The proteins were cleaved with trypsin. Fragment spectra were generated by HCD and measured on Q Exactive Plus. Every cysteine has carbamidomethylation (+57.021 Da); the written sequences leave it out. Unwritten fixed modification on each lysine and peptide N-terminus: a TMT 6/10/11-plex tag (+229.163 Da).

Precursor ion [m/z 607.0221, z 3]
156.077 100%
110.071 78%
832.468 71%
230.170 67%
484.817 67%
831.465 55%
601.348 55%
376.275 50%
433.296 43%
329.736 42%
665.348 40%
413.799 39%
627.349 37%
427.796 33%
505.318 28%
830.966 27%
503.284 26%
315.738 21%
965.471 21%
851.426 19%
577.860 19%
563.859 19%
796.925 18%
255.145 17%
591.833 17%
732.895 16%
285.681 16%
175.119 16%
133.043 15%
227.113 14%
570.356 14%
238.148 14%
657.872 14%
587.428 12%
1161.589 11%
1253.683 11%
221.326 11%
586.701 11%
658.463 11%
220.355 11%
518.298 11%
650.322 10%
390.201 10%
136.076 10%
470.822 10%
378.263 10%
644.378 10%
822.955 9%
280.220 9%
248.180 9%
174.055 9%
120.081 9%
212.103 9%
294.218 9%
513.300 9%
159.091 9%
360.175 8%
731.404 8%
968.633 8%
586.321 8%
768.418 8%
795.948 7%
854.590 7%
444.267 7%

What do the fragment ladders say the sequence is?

From precursor m/z 607.0221 and charge 3+, the neutral mass comes to 1818.044 Da.

Starting from water plus a proton (19.018), the y series reads from the C-terminus:
y1 376.275: +357.257 = K(+229.16)
y2 505.318: +129.043 = E
y3 665.348: +160.030 = C(+57.02)
y4 851.426: +186.078 = W
y5 965.471: +114.045 = N
y7 1161.589: +196.118 = a gap that may be P + V (this step gives no order)
Gap between the last y ion and the whole peptide (MH+): 657.46 = a gap that may be A + K(+229.16), after taking off the terminal +229.16 (this step gives no order)

The b ions, taken from the N-terminus, build up from a proton (1.007):
b1 587.428: +586.421 = K(+229.16) with the terminal +229.16
b2 658.463: +71.035 = A
b4 854.590: +196.127 = a gap that may be P + V (this step gives no order)
b5 968.633: +114.043 = N

Sequence with mass gaps: KA{196.127}NWCEK.

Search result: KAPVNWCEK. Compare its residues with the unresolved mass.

PV weighs 196.121, for the gap of 196.127.
The peptide's calculated mass is 1818.043 Da.

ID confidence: 0.99
Explained peaks:
m/z 376.275: y1
m/z 505.318: y2
m/z 665.348: y3
m/z 851.426: y4
m/z 965.471: y5
m/z 1161.589: y7
m/z 587.428: b1
m/z 294.218: b1^2+
m/z 658.463: b2
m/z 329.736: b2^2+
m/z 378.263: b3^2+
m/z 854.590: b4
m/z 427.796: b4^2+
m/z 968.633: b5
m/z 484.817: b5^2+
m/z 577.860: b6^2+
m/z 657.872: b7^2+
m/z 601.348: precursor-17^3+
m/z 133.043: imm(C(cam))
m/z 159.091: imm(W)
m/z 230.170: intact tag